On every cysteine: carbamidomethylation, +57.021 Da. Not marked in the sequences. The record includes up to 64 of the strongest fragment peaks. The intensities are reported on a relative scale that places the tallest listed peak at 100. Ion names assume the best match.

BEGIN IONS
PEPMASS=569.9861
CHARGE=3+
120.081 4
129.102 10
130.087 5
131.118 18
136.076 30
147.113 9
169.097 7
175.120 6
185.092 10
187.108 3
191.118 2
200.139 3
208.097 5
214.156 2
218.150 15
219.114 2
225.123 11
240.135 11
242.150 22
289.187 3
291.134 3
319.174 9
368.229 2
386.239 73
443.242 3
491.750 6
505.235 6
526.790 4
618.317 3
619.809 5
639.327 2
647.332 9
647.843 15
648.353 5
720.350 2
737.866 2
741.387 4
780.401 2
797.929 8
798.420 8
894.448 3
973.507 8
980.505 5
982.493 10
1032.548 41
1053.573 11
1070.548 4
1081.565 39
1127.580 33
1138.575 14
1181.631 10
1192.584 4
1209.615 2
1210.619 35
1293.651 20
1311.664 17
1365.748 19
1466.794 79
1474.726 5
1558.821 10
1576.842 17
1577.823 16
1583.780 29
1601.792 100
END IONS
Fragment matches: 129.102 = y1-H2O | 130.087 = y1-NH3 | 147.113 = y1 | 200.139 = y2-H2O | 214.156 = a2 | 218.150 = y2 | 225.123 = b2-NH3 | 240.135 = internal PAA | 242.150 = b2 | 289.187 = y3 | 368.229 = y4-H2O | 386.239 = y4 | 526.790 = y10^2+ | 797.929 = y15^2+ | 1181.631 = y11 | 1365.748 = y13 | 1466.794 = y14 | 1576.842 = y15-H2O | 1577.823 = y15-NH3
First choice: IQTALEREPNAVPAAK 0.99
Modified residues: none | Formula: C74H126N22O24 | Calculated monoisotopic mass: 1706.9315 Da | Bonds covered: 9 of 15 | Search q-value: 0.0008 | Protein's organism: Sordaria macrospora

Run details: Taxon: Sordaria macrospora. Experimental condition: material: mycelium; medium: biomalt maize medium (BMM), liquid; time: 3 days growth; extract: anti-TagRFP-T pulldown, in-gel tryptic digest. Enzymatic digestion was performed using trypsin. Data were collected on Q Exactive HF. Fragment peaks have been charge-reduced to 1+ wherever their charge could be determined.